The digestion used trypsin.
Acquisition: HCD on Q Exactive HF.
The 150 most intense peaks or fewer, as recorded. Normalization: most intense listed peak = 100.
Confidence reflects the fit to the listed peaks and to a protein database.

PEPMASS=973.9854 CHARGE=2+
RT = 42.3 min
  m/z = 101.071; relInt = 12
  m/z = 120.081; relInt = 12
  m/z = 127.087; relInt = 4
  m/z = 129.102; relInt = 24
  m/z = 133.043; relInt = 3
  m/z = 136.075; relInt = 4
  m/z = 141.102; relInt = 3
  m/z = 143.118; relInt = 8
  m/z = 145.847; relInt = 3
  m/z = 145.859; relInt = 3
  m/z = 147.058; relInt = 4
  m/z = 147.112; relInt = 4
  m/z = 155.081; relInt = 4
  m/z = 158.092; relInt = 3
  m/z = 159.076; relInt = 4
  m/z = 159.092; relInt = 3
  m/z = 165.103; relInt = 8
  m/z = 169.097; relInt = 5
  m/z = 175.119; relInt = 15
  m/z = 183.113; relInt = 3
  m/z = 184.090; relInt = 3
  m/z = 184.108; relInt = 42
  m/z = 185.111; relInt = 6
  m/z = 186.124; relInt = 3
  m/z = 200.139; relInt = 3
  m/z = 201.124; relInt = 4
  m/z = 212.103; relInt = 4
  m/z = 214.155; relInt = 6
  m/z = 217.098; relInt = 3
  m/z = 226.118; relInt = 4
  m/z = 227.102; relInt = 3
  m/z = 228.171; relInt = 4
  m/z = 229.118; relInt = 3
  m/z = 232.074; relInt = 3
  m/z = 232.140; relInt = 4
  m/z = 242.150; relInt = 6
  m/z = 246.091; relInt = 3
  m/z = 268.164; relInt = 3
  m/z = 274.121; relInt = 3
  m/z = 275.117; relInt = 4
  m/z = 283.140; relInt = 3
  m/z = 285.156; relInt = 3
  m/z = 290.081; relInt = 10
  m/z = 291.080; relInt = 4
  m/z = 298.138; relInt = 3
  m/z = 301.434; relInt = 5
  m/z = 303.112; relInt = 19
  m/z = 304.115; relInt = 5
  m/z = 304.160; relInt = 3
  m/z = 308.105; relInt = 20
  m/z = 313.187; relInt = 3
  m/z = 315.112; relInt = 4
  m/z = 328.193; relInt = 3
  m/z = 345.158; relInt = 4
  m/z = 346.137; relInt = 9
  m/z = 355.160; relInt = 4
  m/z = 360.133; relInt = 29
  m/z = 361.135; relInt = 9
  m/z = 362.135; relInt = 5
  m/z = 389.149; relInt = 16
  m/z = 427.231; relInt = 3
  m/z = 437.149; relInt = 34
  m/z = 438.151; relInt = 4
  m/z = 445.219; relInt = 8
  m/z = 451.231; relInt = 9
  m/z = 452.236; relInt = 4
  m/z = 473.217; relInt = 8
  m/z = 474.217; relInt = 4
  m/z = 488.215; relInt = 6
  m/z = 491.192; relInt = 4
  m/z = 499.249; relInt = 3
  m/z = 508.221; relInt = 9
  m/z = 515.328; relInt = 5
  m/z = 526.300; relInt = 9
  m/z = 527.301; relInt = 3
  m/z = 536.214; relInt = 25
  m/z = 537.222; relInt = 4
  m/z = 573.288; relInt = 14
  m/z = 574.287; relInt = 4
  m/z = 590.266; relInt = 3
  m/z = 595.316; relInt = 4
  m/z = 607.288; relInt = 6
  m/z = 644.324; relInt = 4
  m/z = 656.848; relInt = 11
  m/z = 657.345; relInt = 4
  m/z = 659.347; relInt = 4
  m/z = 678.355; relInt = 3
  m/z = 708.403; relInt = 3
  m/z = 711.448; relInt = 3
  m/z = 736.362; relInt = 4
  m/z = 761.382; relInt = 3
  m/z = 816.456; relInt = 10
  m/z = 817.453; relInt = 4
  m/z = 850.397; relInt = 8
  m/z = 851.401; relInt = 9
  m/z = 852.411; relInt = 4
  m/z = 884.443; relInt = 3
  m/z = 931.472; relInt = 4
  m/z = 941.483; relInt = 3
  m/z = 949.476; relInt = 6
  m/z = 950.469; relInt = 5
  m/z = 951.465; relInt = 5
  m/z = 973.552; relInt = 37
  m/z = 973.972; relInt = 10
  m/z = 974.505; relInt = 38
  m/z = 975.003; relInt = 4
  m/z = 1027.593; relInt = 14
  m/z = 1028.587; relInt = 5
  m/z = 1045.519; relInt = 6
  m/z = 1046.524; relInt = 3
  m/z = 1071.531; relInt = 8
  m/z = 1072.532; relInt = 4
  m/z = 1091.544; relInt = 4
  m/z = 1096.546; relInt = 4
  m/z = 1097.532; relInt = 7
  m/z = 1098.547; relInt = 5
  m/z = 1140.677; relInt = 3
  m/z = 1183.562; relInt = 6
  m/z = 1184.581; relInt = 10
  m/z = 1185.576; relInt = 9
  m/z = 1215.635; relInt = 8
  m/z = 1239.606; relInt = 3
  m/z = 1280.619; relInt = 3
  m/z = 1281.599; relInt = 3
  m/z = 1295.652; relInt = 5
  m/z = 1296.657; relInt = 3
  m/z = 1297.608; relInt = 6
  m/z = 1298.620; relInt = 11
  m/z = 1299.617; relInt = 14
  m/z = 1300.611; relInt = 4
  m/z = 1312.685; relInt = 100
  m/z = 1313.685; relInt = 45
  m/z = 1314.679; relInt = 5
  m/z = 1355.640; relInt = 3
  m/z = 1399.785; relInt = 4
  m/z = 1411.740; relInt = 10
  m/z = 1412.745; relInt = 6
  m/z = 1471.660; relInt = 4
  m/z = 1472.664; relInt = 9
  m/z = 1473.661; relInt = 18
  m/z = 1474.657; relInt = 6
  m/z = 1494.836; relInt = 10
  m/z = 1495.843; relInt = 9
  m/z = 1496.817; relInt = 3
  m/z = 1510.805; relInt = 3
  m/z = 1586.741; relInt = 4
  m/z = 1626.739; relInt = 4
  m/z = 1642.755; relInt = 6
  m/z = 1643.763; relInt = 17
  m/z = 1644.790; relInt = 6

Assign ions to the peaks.
y(1) 175.119, y(4) 515.328, y(7) 816.456, y(8) 931.472, y(9) 1045.519, y(11) 1215.635, y(12) 1312.685, y(12)++ 656.848, y(13) 1411.740, y(14) 1510.805, b(2) 308.105, b(3) 437.149, b(4) 536.214, y(1)-NH3 158.092, y(12)-NH3 1295.652, b(8)-H2O 884.443, b(15)-NH3 1642.755, a(4) 508.221, internal PGL 268.164, internal GLN 285.156, internal C(+57.02)EV 389.149, internal C(+57.02)EVV 488.215, immonium F 120.081, immonium C(cam) 133.043, b(3) iso1 438.151, b(4) iso1 537.222, y(12)++ iso1 657.345, y(7) iso1 817.453, y(9) iso1 1046.524, y(12)-NH3 iso1 1296.657, y(12) iso1 1313.685, y(12) iso2 1314.679, y(13) iso1 1412.745

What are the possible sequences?
FC(+57.02)EVVPGLNDTAENLLR
Confidence in the match: high, 99%

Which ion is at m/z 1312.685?
That's y(12) at m/z 1312.685, in other words the last 12 residues (PGLNDTAENLLR), charge 1+.